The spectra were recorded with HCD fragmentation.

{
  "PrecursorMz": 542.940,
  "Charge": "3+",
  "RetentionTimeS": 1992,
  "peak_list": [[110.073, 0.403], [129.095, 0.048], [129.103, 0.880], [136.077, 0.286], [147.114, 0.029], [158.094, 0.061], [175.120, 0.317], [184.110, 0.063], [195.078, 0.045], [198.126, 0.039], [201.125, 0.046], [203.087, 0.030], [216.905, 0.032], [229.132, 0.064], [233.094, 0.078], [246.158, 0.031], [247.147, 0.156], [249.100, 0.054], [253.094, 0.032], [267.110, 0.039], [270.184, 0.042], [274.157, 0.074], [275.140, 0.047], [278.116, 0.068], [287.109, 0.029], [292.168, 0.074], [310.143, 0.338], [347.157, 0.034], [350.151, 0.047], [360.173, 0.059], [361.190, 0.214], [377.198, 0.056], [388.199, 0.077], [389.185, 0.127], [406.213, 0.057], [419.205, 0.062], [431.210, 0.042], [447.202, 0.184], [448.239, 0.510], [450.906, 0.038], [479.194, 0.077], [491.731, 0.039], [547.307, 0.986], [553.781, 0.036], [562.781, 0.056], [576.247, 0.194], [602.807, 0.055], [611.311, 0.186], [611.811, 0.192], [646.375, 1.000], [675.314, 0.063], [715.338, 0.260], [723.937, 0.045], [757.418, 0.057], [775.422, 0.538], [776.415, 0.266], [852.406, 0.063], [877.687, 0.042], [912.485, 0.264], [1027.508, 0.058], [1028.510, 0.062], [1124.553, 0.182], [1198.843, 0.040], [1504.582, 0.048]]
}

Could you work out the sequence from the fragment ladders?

The neutral mass calculated from the precursor m/z 542.940 and charge 3+ is 1625.798 Da.

y ions: C-terminus first, starting mass water plus a proton (19.018):
y1 175.120: +156.102 = R
y2 246.158: +71.038 = A
y3 377.198: +131.040 = M
y4 448.239: +71.041 = A
y5 547.307: +99.068 = V
y6 646.375: +99.068 = V
y7 775.422: +129.047 = E
y8 912.485: +137.063 = H
y9 1027.508: +115.023 = D
y10 1124.553: +97.045 = P
From the final y ion to the full peptide (MH+): 502.25 = unidentified residues

In the b series, reading runs from the N-terminus and begins at a proton (1.007):
b2 292.168: +291.161 = tentatively K + Y, order unknown
b3 406.213: +114.045 = N
b 852.406: +446.193 = unidentified residues

The complement of y 1124.553 lies 97.05 from b 406.213: P

What the steps support is <gap 291.161>NPPDHEVVAMAR; they leave the rest open.

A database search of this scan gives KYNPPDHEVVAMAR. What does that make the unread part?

Gap 291.161 -> KY (291.158)
Total: 1625.798 Da calculated, 1625.798 Da from the precursor.

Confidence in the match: 0.90
Peak labels: imm(H) 110.07; imm(Y) 136.08; y(1)-NH3 158.09; y(1) 175.12; int AM 203.09; y(2)-NH3 229.13; y(2) 246.16; int HE-H2O 249.10; int DH 253.09; int HE 267.11; int VVA 270.18; y(5)++ 274.16; b(2)-NH3 275.14; int YN 278.12; b(2) 292.17; int PPD 310.14; int PDH 350.15; y(3)-NH3 360.17; y(3) 377.20; b(3)-H2O 388.20; b(3)-NH3 389.19; b(3) 406.21; y(4)-NH3 431.21; int PPDH 447.20; y(4) 448.24; int PDHE 479.19; y(5) 547.31; y(10)-H2O++ 553.78; y(10)++ 562.78; int PPDHE 576.25; y(11)++ 611.31; y(11)++ iso1 611.81; y(6) 646.38; int PPDHEV 675.31; y(7) 775.42; b(7) 852.41; y(8) 912.49; y(9) 1027.51; y(9) iso1 1028.51; y(10) 1124.55